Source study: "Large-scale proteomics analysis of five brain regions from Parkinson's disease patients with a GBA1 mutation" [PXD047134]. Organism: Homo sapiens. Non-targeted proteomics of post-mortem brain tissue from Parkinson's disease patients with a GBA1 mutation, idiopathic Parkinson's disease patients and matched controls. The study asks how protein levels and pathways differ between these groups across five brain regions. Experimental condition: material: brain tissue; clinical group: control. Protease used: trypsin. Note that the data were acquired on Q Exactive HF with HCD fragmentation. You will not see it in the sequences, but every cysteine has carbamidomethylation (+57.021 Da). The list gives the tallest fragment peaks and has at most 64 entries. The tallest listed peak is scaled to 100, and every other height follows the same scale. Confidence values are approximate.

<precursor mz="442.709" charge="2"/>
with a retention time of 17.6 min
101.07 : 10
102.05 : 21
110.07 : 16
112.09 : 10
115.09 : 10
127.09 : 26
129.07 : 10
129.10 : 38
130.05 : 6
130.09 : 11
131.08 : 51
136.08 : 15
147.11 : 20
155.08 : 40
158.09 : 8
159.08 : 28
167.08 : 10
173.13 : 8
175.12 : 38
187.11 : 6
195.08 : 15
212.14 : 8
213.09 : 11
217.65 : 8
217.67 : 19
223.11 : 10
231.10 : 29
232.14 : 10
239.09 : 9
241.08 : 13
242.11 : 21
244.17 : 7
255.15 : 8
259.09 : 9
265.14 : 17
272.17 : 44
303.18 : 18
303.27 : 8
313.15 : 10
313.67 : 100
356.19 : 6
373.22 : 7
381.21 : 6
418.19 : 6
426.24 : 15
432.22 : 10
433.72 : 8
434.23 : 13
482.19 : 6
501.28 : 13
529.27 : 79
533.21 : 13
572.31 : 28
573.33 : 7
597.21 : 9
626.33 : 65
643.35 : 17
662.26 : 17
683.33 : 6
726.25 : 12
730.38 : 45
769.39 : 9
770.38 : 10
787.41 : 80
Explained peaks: y1 at 175.12; y2 at 303.18; y3 at 432.22; y4 at 529.27; y4^2 at 265.14; y5 at 626.33; y5^2 at 313.67; b2 at 259.09; y1-NH3 at 158.09; b2-H2O at 241.08; a1 at 102.05; a2 at 231.10; Imm-Q at 101.07; Imm-R-NH3 at 112.09
Top candidate: EEPPEQR, probability 99%
Calculated mass: 883.4036 Da
Backbone bonds with an ion: 5 of 6
Source protein: PITH domain-containing protein 1 (PITHD1, Q9GZP4)
Precursor neutral mass: 883.403 Da
Order not shown by the fragments: none